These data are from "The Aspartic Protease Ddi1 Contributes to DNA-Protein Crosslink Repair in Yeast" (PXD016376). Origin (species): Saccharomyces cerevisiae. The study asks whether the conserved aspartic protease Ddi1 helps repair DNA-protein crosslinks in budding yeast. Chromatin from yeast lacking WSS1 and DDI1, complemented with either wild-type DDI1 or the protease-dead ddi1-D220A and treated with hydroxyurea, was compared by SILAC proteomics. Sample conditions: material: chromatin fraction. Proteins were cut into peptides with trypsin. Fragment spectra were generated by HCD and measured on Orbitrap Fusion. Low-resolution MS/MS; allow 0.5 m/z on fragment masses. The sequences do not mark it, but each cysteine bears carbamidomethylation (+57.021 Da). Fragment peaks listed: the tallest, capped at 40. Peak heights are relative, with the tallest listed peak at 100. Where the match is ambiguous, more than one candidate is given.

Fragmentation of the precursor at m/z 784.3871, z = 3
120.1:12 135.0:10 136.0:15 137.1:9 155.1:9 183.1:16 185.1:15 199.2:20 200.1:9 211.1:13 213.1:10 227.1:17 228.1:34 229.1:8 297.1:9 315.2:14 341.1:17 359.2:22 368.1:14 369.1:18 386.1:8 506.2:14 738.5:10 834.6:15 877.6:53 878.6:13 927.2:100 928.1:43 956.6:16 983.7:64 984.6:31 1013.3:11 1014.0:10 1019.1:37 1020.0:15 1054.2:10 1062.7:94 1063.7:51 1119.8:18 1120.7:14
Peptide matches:
1) LNSAIVYDR(+10.01)DFQYSYFGFK(+8.01) [0.99]
Calculated mass: 2350.1389 Da | Backbone bonds with an ion: 10 of 18 | Observed mass: 2350.139 Da
Peak identities: 120.1 is immonium F, 136.0 is immonium Y, 155.1 is y1, 211.1 is b2-NH3, 228.1 is b2, 297.1 is b3-H2O, 315.2 is b3, 341.1 is y3-H2O, 359.2 is y3, 368.1 is b4-H2O, 369.1 is b4-NH3, 386.1 is b4, 506.2 is y4, 738.5 is y11++, 877.6 is y13++, 927.2 is y14++, 983.7 is y15++, 1019.1 is y16++, 1062.7 is y17++, 1119.8 is y18++